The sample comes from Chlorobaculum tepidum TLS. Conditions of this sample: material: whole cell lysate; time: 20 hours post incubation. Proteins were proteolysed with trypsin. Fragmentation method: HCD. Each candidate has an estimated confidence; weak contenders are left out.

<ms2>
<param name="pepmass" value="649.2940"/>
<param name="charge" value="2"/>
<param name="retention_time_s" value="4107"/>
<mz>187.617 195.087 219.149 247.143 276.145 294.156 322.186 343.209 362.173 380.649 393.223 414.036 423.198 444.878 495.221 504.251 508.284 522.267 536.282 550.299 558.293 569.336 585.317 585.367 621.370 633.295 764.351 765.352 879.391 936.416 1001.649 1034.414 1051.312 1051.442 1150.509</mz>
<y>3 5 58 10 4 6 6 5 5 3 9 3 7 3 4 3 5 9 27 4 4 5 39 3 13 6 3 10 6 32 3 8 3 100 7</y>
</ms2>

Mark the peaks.
322.186  y2
393.223  y3
522.267  y4
765.352  y6
879.391  y7
936.416  y8
1051.442  y9
1150.509  y10
247.143  b2
362.173  b3
504.251  y4-H2O
633.295  y5-NH3
1034.414  y9-NH3
219.149  a2

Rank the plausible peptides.
FVDGNDQEAFR 99%

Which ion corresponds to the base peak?
m/z 1051.442 is labelled y9, which refers to the last 9 residues (DGNDQEAFR), charge 1+.

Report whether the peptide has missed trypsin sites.
No.